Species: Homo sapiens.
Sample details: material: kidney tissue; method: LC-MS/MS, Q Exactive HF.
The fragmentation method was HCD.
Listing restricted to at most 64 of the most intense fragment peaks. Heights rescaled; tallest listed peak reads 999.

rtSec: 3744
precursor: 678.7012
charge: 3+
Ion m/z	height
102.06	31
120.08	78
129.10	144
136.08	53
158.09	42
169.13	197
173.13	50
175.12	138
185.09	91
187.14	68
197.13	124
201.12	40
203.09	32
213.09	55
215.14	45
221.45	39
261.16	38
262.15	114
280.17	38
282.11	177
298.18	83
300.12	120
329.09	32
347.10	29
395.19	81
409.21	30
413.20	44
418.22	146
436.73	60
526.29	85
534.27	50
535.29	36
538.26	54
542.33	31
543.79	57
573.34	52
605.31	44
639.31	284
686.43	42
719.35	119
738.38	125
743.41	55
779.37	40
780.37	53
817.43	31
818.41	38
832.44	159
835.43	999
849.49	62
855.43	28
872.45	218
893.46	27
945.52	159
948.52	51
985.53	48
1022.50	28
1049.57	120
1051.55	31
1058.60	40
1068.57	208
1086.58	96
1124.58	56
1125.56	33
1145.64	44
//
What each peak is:
175.12: y(1) +R
262.15: y(2) +S
538.26: y(4) +FE
639.31: y(5) +T
738.38: y(6) +V
835.43: y(7) +P
418.22: y(7)(2+)
948.52: y(8) +I
1049.57: y(9) +T
542.33: b(5)
743.41: b(7) +SN
872.45: b(8) +E
436.73: b(8)(2+)
985.53: b(9) +I
1086.58: b(10) +T
543.79: b(10)(2+)
158.09: y(1)-17
817.43: y(7)-18
818.41: y(7)-17
409.21: y(7)-18(2+)
855.43: b(8)-17
1068.57: b(10)-18
535.29: b(10)-17(2+)
169.13: internal PV-28
173.13: internal VT-28
187.14: internal IT-28
197.13: internal PV
201.12: internal VT
215.14: internal IT
280.17: internal PVT-18
298.18: internal PVT
102.06: E immonium
120.08: F immonium
Peptide call: KLATQSNEITIPVTFESR (confident)
Modifications: none
Formula: C89H148N24O30
Calculated monoisotopic mass: 2033.0793 Da
Precursor mass error: +1.2 ppm
Explained intensity: 65%
Bonds covered: 11 of 17
Observed mass: 2033.082 Da
Likely also present: DPSLLINAC(cam)LNK/2 at m/z 679.36, with b(2) 213.09, y(2) 261.16, b(3) 300.12, b(4) 413.20, b(5) 526.29, y(4) 534.27, y(5) 605.31, y(6) 719.35, y(7) 832.44, y(8) 945.52, y(9) 1058.60, y(10) 1145.64